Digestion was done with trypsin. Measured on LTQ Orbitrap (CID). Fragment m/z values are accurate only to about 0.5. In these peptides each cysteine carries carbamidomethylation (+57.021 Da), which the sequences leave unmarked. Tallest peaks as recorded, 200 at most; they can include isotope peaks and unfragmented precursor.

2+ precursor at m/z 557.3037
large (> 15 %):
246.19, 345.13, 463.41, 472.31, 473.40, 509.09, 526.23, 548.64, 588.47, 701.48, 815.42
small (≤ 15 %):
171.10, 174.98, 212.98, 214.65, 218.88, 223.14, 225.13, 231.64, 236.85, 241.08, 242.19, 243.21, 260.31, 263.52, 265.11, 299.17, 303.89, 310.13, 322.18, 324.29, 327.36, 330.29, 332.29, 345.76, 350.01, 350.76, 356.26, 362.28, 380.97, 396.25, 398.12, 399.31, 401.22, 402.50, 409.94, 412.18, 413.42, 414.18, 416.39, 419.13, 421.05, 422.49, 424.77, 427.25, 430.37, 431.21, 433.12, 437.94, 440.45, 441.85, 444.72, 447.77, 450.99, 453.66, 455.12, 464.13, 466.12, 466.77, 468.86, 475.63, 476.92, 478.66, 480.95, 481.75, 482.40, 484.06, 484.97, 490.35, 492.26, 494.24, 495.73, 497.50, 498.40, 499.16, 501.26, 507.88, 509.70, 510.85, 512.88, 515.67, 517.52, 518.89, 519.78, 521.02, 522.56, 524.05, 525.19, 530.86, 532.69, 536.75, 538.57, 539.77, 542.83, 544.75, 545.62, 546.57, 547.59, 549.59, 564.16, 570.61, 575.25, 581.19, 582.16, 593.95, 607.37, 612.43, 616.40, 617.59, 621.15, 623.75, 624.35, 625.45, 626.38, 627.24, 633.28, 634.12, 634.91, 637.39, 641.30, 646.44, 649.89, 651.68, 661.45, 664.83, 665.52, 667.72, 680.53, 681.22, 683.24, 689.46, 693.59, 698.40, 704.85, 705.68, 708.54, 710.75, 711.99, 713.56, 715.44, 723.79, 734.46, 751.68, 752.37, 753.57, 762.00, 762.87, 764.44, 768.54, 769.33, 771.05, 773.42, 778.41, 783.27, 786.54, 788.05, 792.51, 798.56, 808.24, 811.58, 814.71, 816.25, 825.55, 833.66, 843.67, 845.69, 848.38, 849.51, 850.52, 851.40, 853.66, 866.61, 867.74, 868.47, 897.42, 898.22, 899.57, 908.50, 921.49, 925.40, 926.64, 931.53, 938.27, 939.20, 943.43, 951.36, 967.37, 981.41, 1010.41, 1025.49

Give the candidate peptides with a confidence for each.
VAQNLDGAVAR (99%)

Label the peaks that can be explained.
246.19 is y2+ +AR; 345.13 is y3+ +V; 416.39 is y4+ +A; 588.47 is y6+ +DG; 701.48 is y7+ +L; 815.42 is y8+ +N; 943.43 is y9+ +Q; 472.31 is y9++; 507.88 is y10++ +A; 299.17 is b3+ +VAQ; 526.23 is b5+ +NL; 641.30 is b6+ +D; 698.40 is b7+ +G; 769.33 is b8+ +A; 868.47 is b9+ +V; 463.41 is y9-H2O++; 396.25 is b4-NH3+; 624.35 is b6-NH3+; 752.37 is b8-NH3+; 851.40 is b9-NH3+; 548.64 is parent-H2O++; 625.45 is b6-NH3+ iso1; 816.25 is y8+ iso1

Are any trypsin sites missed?
None were missed.